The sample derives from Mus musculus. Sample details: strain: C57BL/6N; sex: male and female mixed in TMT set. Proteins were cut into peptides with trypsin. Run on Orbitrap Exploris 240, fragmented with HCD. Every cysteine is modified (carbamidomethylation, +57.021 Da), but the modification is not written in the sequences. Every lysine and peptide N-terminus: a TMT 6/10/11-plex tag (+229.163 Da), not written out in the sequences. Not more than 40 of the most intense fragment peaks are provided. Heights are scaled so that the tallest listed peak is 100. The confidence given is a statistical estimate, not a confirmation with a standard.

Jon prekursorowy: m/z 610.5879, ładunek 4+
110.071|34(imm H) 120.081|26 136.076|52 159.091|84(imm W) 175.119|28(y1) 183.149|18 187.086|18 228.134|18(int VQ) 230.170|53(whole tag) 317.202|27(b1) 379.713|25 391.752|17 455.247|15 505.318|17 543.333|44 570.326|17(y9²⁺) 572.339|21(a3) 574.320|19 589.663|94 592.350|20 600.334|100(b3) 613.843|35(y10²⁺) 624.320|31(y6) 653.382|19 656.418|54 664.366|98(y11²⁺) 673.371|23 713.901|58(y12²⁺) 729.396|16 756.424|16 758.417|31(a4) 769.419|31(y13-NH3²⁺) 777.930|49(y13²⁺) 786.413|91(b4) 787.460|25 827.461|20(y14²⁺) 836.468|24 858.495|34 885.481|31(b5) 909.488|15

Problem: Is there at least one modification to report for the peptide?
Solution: No.

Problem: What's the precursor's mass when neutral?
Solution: Result 2438.322 Da; calc: (m/z − 1.00728) × 4.

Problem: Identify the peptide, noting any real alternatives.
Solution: SPWWVQVTSTGKPGHASR
Conf.: very high
Next best: none

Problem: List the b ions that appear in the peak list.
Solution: b1, b3, b4 and b5.

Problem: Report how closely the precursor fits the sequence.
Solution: Calculated m/z: 610.5879; error: 0.0 ppm.

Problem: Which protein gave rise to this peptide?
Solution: N-acyl-aliphatic-L-amino acid amidohydrolase (Acy1, A0A0R4J050), residues 192 to 209.

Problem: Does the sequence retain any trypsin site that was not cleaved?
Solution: No site was missed.